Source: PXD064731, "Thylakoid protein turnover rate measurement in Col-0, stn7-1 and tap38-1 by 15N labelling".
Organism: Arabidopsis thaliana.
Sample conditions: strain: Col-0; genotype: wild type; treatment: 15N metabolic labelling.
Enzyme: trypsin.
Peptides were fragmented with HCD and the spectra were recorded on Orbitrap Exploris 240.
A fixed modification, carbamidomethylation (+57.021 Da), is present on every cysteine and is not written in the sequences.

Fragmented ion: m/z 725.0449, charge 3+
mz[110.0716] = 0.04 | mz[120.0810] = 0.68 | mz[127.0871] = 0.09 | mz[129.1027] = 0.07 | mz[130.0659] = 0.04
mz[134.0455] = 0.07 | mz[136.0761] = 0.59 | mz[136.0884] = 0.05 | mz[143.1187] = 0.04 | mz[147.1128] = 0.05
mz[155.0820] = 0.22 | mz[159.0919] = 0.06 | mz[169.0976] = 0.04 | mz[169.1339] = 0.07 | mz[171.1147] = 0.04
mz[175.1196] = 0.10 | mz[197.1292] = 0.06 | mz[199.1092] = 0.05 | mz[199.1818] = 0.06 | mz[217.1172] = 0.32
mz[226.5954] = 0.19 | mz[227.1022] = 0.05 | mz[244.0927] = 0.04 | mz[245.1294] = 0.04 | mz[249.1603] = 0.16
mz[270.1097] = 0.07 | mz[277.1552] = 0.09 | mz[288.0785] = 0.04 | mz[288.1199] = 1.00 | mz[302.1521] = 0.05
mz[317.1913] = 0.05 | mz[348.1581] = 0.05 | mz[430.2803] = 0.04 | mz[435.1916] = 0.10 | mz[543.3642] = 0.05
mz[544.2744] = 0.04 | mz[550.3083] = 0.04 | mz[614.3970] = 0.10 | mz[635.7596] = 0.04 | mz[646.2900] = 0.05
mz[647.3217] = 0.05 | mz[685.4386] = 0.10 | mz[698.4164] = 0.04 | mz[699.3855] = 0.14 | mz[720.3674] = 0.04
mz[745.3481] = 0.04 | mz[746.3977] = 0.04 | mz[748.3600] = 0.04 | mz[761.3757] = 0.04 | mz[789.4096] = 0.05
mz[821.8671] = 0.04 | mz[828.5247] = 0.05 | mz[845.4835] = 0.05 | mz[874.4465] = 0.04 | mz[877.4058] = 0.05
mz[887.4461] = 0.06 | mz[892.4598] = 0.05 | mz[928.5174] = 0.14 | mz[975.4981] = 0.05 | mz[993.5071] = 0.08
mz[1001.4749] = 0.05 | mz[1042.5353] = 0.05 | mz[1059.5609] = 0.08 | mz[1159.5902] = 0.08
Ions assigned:
Imm-F: 120.0810
a2: 127.0871
b2: 155.0820
y1: 175.1196
internal GAD: 244.0927
b3: 302.1521
y3: 317.1913
y4: 430.2803
y5: 543.3642
y6: 614.3970
b7: 646.2900
y7: 685.4386
y9: 928.5174
b10: 1001.4749
y10-NH3: 1042.5353
y10: 1059.5609
Interpretation: PGFTGADLQNLMNEAAILAAR
How sure: secure
Monoisotopic mass: 2172.0997 Da
Precursor mass error: +6.0 ppm
Share of listed intensity explained: 29%
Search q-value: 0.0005
Specificity: one end was not made by the enzyme
Residues the ladder does not order: P1-G2, T4-D7, L8-N10, N13-E14